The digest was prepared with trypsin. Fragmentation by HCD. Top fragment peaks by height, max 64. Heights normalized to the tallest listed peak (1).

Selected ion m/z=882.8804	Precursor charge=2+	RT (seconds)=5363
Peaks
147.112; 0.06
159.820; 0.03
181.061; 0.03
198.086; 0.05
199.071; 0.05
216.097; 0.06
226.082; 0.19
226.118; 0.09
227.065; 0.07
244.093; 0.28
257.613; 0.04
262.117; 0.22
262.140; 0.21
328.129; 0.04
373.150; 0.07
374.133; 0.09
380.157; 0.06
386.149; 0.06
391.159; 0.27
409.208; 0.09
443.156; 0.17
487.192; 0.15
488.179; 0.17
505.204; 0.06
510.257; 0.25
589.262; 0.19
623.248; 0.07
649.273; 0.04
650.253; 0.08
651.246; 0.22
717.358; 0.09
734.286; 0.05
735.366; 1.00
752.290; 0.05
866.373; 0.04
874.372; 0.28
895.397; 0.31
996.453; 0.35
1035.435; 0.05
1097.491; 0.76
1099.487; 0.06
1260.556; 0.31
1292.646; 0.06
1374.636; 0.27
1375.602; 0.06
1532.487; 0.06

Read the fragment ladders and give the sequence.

For precursor m/z 882.8804 and charge 2+: neutral mass 1763.746 Da.

y series read C-terminus first; origin at water plus a proton (19.018):
y1 147.112: +128.094 = K
y2 262.140: +115.028 = D
y3 409.208: +147.068 = F
y4 510.257: +101.049 = T
y6 735.366: +225.109 = a gap (could be P + Q, in either order)
y7 895.397: +160.031 = C(+57.02)
y8 996.453: +101.056 = T
y9 1097.491: +101.038 = T
y10 1260.556: +163.065 = Y
Subtract the last y ion from the whole peptide (MH+): 504.20 = a gap of unknown composition

Start at 1.007 (a proton) and follow the b series from the N-terminus:
b2 244.093: +243.086 = a gap (could be D + Q, or E + N, or G + W, in either order)
b3 391.159: +147.066 = F
b4 505.204: +114.045 = N

These steps get as far as <gap 243.086>FNYTTC[Carbamidomethyl]<gap 225.109>TFDK, leaving the gaps open.

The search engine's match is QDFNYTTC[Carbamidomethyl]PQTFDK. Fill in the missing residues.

Gap 243.086 -> QD (243.086)
Gap 225.109 -> PQ (225.111)
Peptide mass: 1763.746 Da (calculated).

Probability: 0.99
Annotated peaks:
147.11: y1 +K
262.14: y2 +D
409.21: y3 +F
510.26: y4 +T
735.37: y6 +PQ
895.40: y7 +C[Carbamidomethyl]
996.45: y8 +T
1097.49: y9 +T
1260.56: y10 +Y
244.09: b2 +QD
391.16: b3 +F
505.20: b4 +N
717.36: y6-H2O
226.08: b2-H2O
227.07: b2-NH3
373.15: b3-H2O
374.13: b3-NH3
487.19: b4-H2O
488.18: b4-NH3
650.25: b5-H2O
651.25: b5-NH3
752.29: b6-NH3
216.10: a2
874.37: p-NH3(2+)
226.12: internal-PQ
262.12: internal-FN
386.15: internal-C[Carbamidomethyl]PQ
589.26: internal-PQTFD